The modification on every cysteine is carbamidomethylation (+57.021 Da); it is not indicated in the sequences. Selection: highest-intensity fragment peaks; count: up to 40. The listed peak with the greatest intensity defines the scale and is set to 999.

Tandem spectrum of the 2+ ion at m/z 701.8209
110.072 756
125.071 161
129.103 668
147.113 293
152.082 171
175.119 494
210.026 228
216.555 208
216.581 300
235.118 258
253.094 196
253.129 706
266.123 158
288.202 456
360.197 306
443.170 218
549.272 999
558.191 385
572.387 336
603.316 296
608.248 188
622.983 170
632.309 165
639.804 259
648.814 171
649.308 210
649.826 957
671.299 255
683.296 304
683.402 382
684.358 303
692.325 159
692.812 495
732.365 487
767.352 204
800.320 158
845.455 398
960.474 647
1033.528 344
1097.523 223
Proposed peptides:
1) SW(+31.99)HDIEKDNAR	90%
Modifications: dioxidation on W2; Formula: C58H87N19O22; Precursor error: -0.0 ppm; Bonds covered: 7 of 10; Observed mass: 1401.627 Da; Order not shown by the fragments: S1-W2, K7-D8, N9-A10
Peaks accounted for:
175.119	y1 +R
360.197	y3 +NA
603.316	y5 +KD
732.365	y6 +E
845.455	y7 +I
960.474	y8 +D
1097.523	y9 +H
549.272	y9(2+)
443.170	b3 +SW(+31.99)H
558.191	b4 +D
800.320	b6 +IE
649.308	y10-H2O(2+)
692.812	parent-H2O(2+)
253.094	internal HD
110.072	imm H

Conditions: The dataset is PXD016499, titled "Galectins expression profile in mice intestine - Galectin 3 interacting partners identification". Organism of origin: Mus musculus. The sample: strain: C57BL/6; material: jejunum enterocytes. Protein digestion was performed with trypsin. The fragments were produced by HCD.